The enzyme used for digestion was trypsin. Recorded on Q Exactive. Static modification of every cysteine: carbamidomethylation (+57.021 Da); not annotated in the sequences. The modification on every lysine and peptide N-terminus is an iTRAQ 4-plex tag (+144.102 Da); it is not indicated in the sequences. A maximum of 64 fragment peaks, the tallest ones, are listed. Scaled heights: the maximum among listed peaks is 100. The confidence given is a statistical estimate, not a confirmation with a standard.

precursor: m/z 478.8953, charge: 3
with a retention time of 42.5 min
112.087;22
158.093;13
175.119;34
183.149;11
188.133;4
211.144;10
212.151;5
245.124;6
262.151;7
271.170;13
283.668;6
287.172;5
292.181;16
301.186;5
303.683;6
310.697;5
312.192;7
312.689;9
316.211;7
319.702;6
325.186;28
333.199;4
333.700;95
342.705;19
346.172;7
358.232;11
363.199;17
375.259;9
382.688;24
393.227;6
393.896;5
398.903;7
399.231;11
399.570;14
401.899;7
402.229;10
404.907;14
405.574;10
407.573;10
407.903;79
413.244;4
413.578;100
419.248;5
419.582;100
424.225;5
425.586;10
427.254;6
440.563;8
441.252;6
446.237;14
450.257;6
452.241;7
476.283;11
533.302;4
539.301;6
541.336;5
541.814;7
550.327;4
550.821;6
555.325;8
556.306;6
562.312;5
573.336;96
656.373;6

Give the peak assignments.
175.119  y1 +R
262.151  y2 +S
363.199  y3 +T
476.283  y4 +L
573.336  y5 +P
287.172  y5++
358.232  b2 +GR
158.093  y1-NH3
245.124  y2-NH3
346.172  y3-NH3
555.325  y5-H2O
556.306  y5-NH3
656.373  y6-H3PO4
427.254  b3-H3PO4
292.181  b4-H3PO4++
382.688  b5-H3PO4++
446.237  prec-H3PO4+++
312.192  int. PLT
112.087  imm. R-NH3

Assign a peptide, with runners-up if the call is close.
GRS(ph)RT(ph)PLTSR 99%

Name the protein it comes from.
Serine/arginine repetitive matrix protein 2 (Srrm2, Q8BTI8), residues 1796 to 1805.

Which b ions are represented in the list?
b2.

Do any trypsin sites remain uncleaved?
2, after R2 and R4.